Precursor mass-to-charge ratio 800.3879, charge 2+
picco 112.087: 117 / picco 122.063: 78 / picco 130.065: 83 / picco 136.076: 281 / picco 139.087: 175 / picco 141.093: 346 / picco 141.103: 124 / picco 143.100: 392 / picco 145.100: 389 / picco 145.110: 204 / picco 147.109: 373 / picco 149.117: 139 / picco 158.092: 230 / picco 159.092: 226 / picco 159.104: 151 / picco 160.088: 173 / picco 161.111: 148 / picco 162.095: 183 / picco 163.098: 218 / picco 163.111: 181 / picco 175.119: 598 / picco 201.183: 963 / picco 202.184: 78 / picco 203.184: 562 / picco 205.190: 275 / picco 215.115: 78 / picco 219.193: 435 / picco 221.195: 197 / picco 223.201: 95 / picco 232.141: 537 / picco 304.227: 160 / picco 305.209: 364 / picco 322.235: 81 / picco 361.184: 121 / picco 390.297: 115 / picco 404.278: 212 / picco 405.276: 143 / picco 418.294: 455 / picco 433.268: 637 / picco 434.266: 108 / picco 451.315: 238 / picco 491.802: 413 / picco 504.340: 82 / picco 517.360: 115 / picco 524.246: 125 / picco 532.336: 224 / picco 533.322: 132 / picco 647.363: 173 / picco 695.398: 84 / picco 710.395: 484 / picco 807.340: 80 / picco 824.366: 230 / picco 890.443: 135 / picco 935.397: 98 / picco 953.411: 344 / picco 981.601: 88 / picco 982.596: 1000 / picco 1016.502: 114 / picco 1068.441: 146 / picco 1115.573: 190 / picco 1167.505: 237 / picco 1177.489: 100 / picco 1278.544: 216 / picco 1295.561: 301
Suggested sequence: (itraq8)-QVDENWYEGR
Match confidence: 0.99
Other candidates: none
PTMs: an iTRAQ 8-plex tag on the N-terminus | Chemical formula: C63[13C]7H102N19[15N]O23 | Monoisotopic mass: 1598.7632 Da | Error: -1.2 ppm | Intensity explained: 31%
Peak identities:
  112.087 Imm-R-NH3
  136.076 Imm-Y
  158.092 y1-NH3
  159.092 Imm-W
  175.119 y1
  215.115 y2-NH3
  232.141 y2
  361.184 y3
  405.276 a1
  433.268 b1
  504.340 a2
  524.246 y4
  532.336 b2
  647.363 b3
  807.340 y6-NH3
  824.366 y6
  890.443 b5
  935.397 y7-H2O
  953.411 y7
  1068.441 y8
  1167.505 y9

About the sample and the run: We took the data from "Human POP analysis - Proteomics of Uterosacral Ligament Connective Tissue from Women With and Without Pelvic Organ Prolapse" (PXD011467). Source species: Homo sapiens. Sample details: material: uterosacral ligament connective tissue. The protease here was trypsin. Instrument = Q Exactive.